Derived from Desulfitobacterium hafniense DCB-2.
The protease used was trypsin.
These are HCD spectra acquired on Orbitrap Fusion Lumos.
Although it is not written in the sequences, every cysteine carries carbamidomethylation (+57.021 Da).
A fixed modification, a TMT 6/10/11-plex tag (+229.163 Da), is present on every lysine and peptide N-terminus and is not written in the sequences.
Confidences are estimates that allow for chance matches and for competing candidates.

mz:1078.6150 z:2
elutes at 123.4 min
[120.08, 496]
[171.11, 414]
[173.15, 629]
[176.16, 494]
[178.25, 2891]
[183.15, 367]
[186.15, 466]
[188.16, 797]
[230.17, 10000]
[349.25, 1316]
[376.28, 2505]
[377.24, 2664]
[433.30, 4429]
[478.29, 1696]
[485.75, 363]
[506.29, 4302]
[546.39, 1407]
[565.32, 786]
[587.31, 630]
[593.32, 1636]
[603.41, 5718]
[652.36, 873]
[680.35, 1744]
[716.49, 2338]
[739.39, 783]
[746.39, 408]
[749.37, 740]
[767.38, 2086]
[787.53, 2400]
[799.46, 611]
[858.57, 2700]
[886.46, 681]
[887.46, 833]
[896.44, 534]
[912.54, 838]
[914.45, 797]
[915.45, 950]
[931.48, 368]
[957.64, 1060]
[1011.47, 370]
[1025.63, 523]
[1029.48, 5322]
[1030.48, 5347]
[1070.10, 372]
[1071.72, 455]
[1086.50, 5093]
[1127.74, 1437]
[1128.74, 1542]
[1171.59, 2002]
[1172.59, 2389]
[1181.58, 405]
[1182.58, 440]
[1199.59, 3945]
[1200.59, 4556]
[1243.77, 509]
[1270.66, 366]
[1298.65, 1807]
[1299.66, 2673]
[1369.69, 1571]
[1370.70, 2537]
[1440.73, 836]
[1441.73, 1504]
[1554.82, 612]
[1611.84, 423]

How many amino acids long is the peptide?
Number of residues: 17.

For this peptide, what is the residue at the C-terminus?
Lysine [K].

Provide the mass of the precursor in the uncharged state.
2155.215 Da, where the mass equals 2 times (m/z − 1.00728).

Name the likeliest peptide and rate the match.
* FESSSFDGLVAAIGLGK: 99%

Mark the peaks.
ion	m/z
imm F	120.08
internal GL	171.11
cleaved tag	230.17
a1	349.25
y1	376.28
b1	377.24
y2	433.30
a2	478.29
b2	506.29
y3	546.39
a3	565.32
b3	593.32
y4	603.41
a4	652.36
b4	680.35
y5	716.49
a5	739.39
b5-H2O	749.37
b5	767.38
y6	787.53
y7	858.57
a6	886.46
b6-H2O	896.44
b6	914.45
y8	957.64
b7-H2O	1011.47
b7	1029.48
b7+i	1030.48
parent-NH3^2	1070.10
b8	1086.50
y10	1127.74
y10+i	1128.74
a9	1171.59
a9+i	1172.59
b9-H2O	1181.58
b9-H2O+i	1182.58
b9	1199.59
b9+i	1200.59
a10	1270.66
b10	1298.65
b10+i	1299.66
b11	1369.69
b11+i	1370.70
b12	1440.73